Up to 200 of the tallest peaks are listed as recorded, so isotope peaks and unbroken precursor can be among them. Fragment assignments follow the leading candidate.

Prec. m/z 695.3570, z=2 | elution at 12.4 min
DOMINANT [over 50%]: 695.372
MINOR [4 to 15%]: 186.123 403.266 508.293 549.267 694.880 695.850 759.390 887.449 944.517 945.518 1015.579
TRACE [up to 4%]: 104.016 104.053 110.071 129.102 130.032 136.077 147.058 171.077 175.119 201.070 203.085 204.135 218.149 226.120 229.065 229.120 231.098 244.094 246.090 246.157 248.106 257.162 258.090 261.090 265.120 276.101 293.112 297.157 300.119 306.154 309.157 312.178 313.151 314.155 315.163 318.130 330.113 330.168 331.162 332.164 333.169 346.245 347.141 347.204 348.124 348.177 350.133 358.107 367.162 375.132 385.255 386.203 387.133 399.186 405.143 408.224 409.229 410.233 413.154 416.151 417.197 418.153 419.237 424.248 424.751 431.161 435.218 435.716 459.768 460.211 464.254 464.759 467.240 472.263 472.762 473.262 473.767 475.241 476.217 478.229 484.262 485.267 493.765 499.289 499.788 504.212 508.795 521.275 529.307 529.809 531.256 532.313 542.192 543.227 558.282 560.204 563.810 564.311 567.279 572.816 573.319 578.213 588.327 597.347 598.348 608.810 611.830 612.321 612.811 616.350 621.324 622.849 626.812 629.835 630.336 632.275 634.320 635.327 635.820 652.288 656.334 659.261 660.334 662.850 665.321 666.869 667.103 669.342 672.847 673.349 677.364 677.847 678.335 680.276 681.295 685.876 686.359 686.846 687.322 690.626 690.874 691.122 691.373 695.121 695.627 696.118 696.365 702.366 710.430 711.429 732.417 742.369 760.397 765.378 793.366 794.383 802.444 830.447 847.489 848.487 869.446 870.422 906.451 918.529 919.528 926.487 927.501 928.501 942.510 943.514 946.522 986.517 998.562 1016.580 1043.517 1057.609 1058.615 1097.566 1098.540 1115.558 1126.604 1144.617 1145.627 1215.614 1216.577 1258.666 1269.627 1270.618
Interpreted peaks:
  175.119 y1 +R
  246.157 y2 +A
  347.204 y3 +T
  484.262 y4 +H
  597.347 y5 +I
  710.430 y6 +L
  847.489 y7 +H
  424.248 y7++
  918.529 y8 +A
  459.768 y8++
  1015.579 y9 +P
  508.293 y9++
  1144.617 y10 +E
  572.816 y10++
  1258.666 y11 +N
  629.835 y11++
  246.090 b2 +MN
  375.132 b3 +E
  543.227 b5 +PA
  680.276 b6 +H
  793.366 b7 +L
  906.451 b8 +I
  1043.517 b9 +H
  467.240 y4-NH3
  998.562 y9-NH3
  499.289 y9-H2O++
  1126.604 y10-H2O
  563.810 y10-H2O++
  621.324 y11-NH3++
  229.065 b2-NH3
  358.107 b3-NH3
  347.141 a3
  652.288 a6
  686.846 p-NH3++
  306.154 internal PAH
  419.237 internal PAHL
  104.053 immonium M
  110.071 immonium H
  424.751 y7++ isotope
  485.267 y4 isotope
  499.788 y9-H2O++ isotope
  508.795 y9++ isotope
  564.311 y10-H2O++ isotope
  573.319 y10++ isotope
  598.348 y5 isotope
  630.336 y11++ isotope
  711.429 y6 isotope
  848.487 y7 isotope
  919.528 y8 isotope
  1016.580 y9 isotope
  1145.627 y10 isotope
Candidate: MNEPAHLIHTAR
How sure: near certain, 99%
Modified residues: none
Calculated mass: 1388.6983 Da
Mass error: +0.8 ppm
Measured neutral mass: 1388.699 Da

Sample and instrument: organism=Akkermansia muciniphila ATCC BAA-835. Digestion protease: trypsin. Tandem mass spectra were obtained on Orbitrap Exploris 480 by means of HCD fragmentation.